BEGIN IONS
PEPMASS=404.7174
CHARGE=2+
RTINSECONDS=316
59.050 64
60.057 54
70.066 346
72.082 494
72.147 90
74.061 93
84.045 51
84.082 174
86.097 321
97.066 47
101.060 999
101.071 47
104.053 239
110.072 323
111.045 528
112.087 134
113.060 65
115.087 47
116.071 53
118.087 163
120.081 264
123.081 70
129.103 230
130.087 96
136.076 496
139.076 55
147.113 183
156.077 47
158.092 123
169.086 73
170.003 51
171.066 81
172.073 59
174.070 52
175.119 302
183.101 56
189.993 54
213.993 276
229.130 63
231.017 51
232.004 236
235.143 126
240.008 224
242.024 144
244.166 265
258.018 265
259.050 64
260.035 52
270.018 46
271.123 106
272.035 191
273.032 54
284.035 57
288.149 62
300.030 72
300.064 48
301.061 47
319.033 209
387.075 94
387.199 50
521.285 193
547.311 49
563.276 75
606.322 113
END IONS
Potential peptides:
1. MRGAFAR (prob. 85%)
Modifications: none
Molecular formula: C34H57N13O8S
Backbone bonds with an ion: 3 of 6
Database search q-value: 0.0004
Neutral mass: 807.420 Da
Stretches of unproven order: M1-R2, G3-F5
Annotated peaks: immonium M at 104.05 | immonium R-NH3 at 112.09 | immonium F at 120.08 | y1-NH3 at 158.09 | y1 at 175.12 | y2-NH3 at 229.13 | b2-NH3 at 271.12 | b2 at 288.15 | y5 at 521.29 | b5 at 563.28

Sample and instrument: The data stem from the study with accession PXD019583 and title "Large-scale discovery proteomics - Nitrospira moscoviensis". Species sampled: Nitrospira moscoviensis. Sample details: strain: M-1; genome: NZ_CP011801.1; material: cells; medium: NOB mineral salts medium with nitrite; setting: membrane bioreactor, steady state; extract: membrane protein fraction (DDM solubilised). Proteolytic enzyme: trypsin. Tandem mass spectra were obtained on Q Exactive.